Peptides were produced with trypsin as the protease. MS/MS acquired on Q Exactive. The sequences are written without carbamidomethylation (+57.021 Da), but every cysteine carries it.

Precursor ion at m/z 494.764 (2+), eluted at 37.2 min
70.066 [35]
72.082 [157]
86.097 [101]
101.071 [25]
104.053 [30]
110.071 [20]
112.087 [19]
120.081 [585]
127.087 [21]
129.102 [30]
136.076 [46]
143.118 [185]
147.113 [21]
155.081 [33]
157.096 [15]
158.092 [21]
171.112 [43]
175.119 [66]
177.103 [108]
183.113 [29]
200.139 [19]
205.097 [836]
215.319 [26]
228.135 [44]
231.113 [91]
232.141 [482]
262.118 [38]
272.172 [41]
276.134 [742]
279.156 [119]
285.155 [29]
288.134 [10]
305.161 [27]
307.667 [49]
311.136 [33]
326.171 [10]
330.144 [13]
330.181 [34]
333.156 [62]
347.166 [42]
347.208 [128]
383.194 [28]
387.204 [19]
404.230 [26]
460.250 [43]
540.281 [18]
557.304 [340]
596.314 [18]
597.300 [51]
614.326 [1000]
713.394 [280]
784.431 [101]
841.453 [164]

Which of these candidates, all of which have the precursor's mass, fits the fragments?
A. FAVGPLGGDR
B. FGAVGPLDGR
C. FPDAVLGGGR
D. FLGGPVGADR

Option B: FGAVGPLDGR. Tally of matched b and y ions: 5 for A, 13 for B, 3 for C and 4 for D.

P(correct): 99%
Interpreted peaks:
ion	m/z
y6	614.326
b2	205.097
b3	276.134
imm(F)	120.081
y2	232.141
y5	557.304
y7	713.394
int AV-CO	143.118
y9	841.453
imm(V)	72.082
y5 2+	279.156
a2	177.103
y8	784.431
imm(L/I)	86.097
y1	175.119
y6-NH3	597.300
y6 2+	307.667
int GAV	228.135
int AV	171.112
y4	460.250
y3	347.166
imm(P)	70.066
int GP	155.081
int VG-CO	129.102
int GAVG	285.155
int GPLD	383.194
y1-NH3	158.092
int GP-CO	127.087
imm(R-NH3)	112.087
y5-NH3	540.281
y6-H2O	596.314
int VG	157.096
y3-NH3	330.144
int PLD	326.171